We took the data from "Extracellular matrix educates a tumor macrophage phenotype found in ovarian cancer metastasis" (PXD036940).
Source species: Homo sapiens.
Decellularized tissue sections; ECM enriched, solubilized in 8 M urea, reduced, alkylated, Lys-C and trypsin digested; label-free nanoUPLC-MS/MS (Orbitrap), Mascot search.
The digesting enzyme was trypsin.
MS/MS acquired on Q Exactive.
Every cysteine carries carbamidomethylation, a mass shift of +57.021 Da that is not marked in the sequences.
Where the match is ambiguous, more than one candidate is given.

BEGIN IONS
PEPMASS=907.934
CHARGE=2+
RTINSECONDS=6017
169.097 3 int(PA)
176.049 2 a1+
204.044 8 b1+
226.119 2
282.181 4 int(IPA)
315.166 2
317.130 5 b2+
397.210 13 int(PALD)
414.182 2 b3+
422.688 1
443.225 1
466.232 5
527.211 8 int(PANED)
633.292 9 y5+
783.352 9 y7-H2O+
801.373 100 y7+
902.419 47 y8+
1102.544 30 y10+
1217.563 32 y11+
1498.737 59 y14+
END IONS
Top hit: (carb)-CIPALDSLTPANEDQK 90%
Modifications: carbamylation on the N-terminus | Molecular formula: C75H123N21O29S | Monoisotopic mass: 1813.8516 Da | Matched intensity: 97% | Bond coverage: 8 of 15 | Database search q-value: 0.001 | Protein match: 60 kDa heat shock protein, mitochondrial (HSPD1, P10809) | Taxon: Homo sapiens | Measured neutral mass: 1813.853 Da